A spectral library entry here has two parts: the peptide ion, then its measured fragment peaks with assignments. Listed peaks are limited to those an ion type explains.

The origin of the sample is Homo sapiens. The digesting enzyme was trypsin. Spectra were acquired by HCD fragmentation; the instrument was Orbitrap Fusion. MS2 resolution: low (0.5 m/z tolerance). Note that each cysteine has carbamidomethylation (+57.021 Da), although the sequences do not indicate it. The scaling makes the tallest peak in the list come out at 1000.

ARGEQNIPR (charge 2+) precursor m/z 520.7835
[175.1 369] (y1)
[211.2 540] (b2-NH3)
[255.2 672] (y2-NH3)
[272.2 800] (y2)
[414.0 334] (b4)
[499.3 335] (y4)
[627.5 396] (y5)
[656.3 588] (b6)
[769.3 459] (b7)
[813.5 1000] (y7)
[814.4 535] (y7 isotope)
Confidence: very strong

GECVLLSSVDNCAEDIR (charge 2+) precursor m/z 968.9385
[175.1 302] (y1)
[288.2 776] (y2)
[347.1 1000] (b3)
[385.2 151] (y3-H2O)
[446.2 438] (b4)
[559.3 250] (b5)
[877.5 310] (y7)
[992.4 560] (y8)
[1091.4 417] (y9)
[1178.7 450] (y10)
[1179.5 285] (y10 isotope)
[1248.6 170] (y11-NH3)
[1265.6 789] (y11)
[1266.5 433] (y11 isotope)
[1378.6 538] (y12)
[1491.6 289] (y13)
[1492.7 203] (y13 isotope)
Confidence: very strong

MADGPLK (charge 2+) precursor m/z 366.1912
[147.1 385] (y1)
[175.1 1000] (a2)
[203.0 133] (b2)
[260.2 386] (y2)
[357.2 251] (y3)
[414.3 484] (y4)
[415.3 140] (y4 isotope)
[529.2 119] (y5)
[600.3 332] (y6)
Confidence: very strong

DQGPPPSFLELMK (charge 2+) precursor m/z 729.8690
[147.1 188] (y1)
[227.1 272] (b2-NH3)
[244.2 583] (b2)
[278.2 102] (y2)
[284.1 235] (b3-NH3)
[301.2 244] (b3)
[381.1 238] (b4-NH3)
[391.2 124] (y3)
[482.7 158] (y8++)
[520.2 112] (y4)
[531.5 808] (y9++)
[580.0 688] (y10++)
[633.3 147] (y5)
[867.4 140] (y7)
[964.5 501] (y8)
[965.5 379] (y8 isotope)
[1061.6 1000] (y9)
[1062.7 615] (y9 isotope)
[1158.6 337] (y10)
[1159.5 142] (y10 isotope)
[1215.6 371] (y11)
[1216.6 253] (y11 isotope)
Confidence: very strong